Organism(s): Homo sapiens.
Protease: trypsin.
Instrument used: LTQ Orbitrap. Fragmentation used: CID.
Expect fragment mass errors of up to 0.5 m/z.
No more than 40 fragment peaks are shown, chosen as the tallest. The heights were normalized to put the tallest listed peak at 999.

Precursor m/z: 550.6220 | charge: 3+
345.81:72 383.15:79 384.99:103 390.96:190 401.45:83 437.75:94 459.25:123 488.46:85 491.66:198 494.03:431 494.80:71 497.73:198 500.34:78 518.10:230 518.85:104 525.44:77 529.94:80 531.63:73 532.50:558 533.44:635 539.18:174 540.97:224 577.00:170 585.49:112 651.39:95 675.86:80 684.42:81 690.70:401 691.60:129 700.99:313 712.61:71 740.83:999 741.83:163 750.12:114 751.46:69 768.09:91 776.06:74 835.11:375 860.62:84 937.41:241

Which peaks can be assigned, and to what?
- 488.46: y4
- 585.49: y5 +P
- 690.70: y13++
- 740.83: y14++ +V
- 712.61: b7
- 533.44: b11++
- 768.09: b15++

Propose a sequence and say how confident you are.
GLVNLQSGAPKPEENP (probable)